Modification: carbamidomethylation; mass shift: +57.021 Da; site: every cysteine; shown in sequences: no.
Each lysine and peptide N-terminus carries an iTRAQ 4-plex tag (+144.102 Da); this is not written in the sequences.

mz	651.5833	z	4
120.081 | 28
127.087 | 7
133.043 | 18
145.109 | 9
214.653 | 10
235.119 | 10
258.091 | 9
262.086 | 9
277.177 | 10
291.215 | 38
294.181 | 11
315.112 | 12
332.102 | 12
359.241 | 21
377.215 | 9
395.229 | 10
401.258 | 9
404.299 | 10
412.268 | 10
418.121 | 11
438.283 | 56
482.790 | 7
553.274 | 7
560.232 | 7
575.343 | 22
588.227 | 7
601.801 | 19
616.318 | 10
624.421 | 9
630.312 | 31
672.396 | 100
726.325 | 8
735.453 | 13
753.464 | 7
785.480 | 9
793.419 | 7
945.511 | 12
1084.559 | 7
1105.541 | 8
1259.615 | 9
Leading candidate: ITPPVTCGNFIGPCCLPHFK (99%)
Modified residues: only the fixed ones
Theoretical neutral mass: 2602.3102 Da
Precursor mass error: -2.3 ppm
Share of listed intensity explained: 81%
Bonds covered: 12 of 19
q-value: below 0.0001
Source protein: Acrosin (Acr, P23578)
Residues: 149-168
Interpreted peaks: 291.215 is y1; 438.283 is y2; 575.343 is y3; 672.396 is y4; 785.480 is y5; 945.511 is y6; 1105.541 is y7; 553.274 is y7++; 601.801 is y8++; 1259.615 is y9; 630.312 is y9++; 359.241 is b2; 753.464 is b6; 1084.559 is b9; 735.453 is b6-H2O; 235.119 is int(PH); 258.091 is int(PC); 262.086 is int(TC); 294.181 is int(PPV); 315.112 is int(GPC); 332.102 is int(CGN); 395.229 is int(TPPV); 418.121 is int(PCC); 120.081 is immonium F; 133.043 is immonium C(cam); 145.109 is whole tag

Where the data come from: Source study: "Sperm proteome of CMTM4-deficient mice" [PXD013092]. Sample from Mus musculus. Sample conditions: material: sperm; itraq mix: Cmtm4 knockout and wild type. The proteins underwent trypsin digestion. Instrument: Q Exactive.